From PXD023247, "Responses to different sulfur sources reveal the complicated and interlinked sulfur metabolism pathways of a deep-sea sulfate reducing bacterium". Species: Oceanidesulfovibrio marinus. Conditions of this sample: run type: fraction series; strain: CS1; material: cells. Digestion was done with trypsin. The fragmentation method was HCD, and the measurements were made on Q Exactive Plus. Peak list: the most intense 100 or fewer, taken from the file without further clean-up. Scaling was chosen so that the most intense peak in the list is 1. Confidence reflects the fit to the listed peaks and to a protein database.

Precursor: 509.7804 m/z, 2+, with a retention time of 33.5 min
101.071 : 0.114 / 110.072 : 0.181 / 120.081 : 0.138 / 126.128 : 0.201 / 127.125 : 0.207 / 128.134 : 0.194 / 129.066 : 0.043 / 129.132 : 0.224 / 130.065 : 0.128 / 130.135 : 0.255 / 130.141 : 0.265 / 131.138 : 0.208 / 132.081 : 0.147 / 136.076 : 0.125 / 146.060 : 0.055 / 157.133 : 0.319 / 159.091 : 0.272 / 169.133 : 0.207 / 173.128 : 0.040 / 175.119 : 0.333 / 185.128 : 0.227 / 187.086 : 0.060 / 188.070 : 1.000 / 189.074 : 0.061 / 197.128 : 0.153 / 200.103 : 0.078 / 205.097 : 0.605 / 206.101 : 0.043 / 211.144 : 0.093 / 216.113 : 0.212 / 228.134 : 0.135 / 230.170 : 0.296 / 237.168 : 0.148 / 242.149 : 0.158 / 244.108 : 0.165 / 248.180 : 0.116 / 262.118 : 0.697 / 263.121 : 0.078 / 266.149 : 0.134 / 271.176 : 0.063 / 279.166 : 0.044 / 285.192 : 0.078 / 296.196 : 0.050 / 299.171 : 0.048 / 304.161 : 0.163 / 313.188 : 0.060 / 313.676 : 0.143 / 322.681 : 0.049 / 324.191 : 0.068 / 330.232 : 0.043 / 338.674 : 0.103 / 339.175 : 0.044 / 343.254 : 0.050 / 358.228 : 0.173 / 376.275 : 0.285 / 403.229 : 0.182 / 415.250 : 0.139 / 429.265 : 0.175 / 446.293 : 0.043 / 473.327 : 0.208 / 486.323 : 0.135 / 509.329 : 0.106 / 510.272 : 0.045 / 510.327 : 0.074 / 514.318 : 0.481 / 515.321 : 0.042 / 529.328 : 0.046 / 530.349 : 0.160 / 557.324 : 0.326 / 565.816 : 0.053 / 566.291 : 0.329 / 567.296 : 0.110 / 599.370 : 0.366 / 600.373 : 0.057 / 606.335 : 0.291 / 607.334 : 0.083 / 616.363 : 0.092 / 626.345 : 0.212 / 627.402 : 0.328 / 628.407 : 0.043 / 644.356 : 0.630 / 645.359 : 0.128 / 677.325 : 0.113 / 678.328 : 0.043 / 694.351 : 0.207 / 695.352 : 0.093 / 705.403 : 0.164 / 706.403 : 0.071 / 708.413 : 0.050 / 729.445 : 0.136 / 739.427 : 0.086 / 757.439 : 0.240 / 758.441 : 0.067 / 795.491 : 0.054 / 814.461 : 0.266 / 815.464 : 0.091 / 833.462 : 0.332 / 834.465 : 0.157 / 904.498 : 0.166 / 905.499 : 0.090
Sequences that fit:
1. [+229.1629]-QAQSLGW (very strong, 99%)
Chemical formula: C43[13C]4H72N11[15N]O13 | Share of listed intensity explained: 39% | Protein match: ABC transporter substrate-binding protein (DQK91_13695, A0A6P1ZF97) | Position in protein: 240-246 | Protein's organism: Oceanidesulfovibrio marinus | Precursor neutral mass: 1017.546 Da
Peak assignments: 101.07 -> imm. Q | 126.13 -> reporter | 127.13 -> reporter | 128.13 -> reporter | 129.13 -> reporter | 130.14 -> reporter | 130.14 -> reporter | 131.14 -> reporter | 159.09 -> imm. W | 187.09 -> y1-H2O | 205.10 -> y1 | 206.10 -> y1 M+1 | 230.17 -> tag ion | 244.11 -> y2-H2O | 262.12 -> y2 | 263.12 -> y2 M+1 | 330.23 -> a1 | 358.23 -> b1 | 429.27 -> b2 | 529.33 -> a3 | 557.32 -> b3 | 616.36 -> a4 | 626.35 -> b4-H2O | 644.36 -> b4 | 645.36 -> b4 M+1 | 729.45 -> a5 | 739.43 -> b5-H2O | 757.44 -> b5 | 758.44 -> b5 M+1 | 814.46 -> b6 | 815.46 -> b6 M+1